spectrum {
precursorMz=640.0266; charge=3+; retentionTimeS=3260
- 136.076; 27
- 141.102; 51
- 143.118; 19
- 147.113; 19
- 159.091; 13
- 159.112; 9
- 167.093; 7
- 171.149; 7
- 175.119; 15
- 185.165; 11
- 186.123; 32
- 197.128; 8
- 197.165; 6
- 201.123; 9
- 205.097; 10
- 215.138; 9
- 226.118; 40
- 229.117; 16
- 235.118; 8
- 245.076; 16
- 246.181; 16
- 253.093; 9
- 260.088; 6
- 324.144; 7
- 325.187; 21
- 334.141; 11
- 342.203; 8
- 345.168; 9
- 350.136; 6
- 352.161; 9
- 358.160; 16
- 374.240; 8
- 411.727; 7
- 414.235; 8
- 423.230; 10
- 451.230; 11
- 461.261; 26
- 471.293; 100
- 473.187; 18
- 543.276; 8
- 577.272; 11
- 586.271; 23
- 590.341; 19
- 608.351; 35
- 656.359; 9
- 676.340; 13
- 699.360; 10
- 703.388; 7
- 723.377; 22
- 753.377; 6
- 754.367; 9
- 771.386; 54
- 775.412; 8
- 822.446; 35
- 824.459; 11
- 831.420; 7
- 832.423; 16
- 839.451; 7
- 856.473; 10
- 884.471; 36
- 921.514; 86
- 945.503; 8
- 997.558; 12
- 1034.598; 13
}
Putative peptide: (cam)-KLDELDLIVVDHPQVK [fair]; K(cam)LDELDLIVVDHPQVK [speculative]
Taxon: Escherichia coli
Identified fragments, taking the likeliest candidate: 141.102 b2-H2O++, 147.113 y1, 186.123 b1, 201.123 int(LD-CO), 226.118 int(PQ), 229.117 int(LD), 235.118 int(HP), 245.076 int(DE), 246.181 y2, 253.093 int(DH), 325.187 int(PQV), 342.203 int(LDL), 352.161 int(VDH), 358.160 int(LDE), 374.240 y3, 411.727 y7++, 414.235 b3, 451.230 int(VVDH), 461.261 y8++, 471.293 y4, 473.187 int(DELD), 543.276 b4, 608.351 y5, 656.359 b5, 723.377 y6, 753.377 b6-H2O, 754.367 b6-NH3, 771.386 b6, 822.446 y7, 856.473 a7, 884.471 b7, 921.514 y8, 997.558 b8, 1034.598 y9

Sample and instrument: organism=Escherichia coli. Digestion of the proteins employed trypsin. Precursors were fragmented using HCD; instrument: Q Exactive.